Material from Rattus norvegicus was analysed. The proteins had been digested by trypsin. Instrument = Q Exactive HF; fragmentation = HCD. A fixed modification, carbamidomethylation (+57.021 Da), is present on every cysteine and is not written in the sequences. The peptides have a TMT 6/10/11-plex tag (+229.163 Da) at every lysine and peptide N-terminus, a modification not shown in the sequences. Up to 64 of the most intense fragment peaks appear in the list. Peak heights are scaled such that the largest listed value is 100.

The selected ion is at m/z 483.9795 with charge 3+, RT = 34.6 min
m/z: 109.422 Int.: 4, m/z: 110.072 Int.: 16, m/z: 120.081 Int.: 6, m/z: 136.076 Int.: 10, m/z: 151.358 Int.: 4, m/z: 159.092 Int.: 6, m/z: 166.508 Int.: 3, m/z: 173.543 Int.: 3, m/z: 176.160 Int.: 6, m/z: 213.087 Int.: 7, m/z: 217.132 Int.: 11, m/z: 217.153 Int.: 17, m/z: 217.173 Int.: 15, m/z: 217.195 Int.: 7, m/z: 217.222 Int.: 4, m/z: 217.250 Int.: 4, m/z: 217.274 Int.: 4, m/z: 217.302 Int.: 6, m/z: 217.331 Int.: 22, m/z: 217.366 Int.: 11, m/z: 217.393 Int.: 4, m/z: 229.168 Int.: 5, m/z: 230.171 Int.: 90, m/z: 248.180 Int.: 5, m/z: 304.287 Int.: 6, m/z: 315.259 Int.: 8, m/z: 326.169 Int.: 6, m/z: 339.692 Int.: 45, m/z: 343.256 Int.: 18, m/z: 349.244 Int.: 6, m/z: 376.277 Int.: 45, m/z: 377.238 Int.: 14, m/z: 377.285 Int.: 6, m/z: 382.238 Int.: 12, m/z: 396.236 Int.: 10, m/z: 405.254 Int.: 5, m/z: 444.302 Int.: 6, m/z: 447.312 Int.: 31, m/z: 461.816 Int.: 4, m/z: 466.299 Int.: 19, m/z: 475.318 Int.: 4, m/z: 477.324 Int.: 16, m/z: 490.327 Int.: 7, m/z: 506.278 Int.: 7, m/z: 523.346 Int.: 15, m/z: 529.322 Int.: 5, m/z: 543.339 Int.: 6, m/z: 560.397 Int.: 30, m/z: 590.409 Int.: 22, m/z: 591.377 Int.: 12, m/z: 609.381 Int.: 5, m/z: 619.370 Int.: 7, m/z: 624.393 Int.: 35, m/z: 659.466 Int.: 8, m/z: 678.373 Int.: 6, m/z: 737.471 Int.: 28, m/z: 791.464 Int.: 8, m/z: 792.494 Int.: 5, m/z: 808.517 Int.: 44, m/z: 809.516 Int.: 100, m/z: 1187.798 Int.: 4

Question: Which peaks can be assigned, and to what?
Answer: 376.277 is y1 +K, 447.312 is y2 +A, 560.397 is y3 +I, 659.466 is y4 +V, 466.299 is b2 +VH, 678.373 is b4 +PD, 339.692 is b4 2+, 791.464 is b5 +L, 396.236 is b5 2+, 326.169 is internal-PDL, 110.072 is immonium H, 230.171 is tag ion

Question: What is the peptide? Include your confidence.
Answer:
#1 VHPDLVIAK (high, 99%)

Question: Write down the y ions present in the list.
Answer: y1, y2, y3 and y4.

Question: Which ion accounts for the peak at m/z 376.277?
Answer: That peak, m/z 376.277, is y1: the last residue (K), charge 1+.

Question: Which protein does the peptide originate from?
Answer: AT-rich interactive domain-containing protein 4B (Arid4b, Q9JKB5), residues 678 to 686.

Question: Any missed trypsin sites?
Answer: Missed cleavages: none.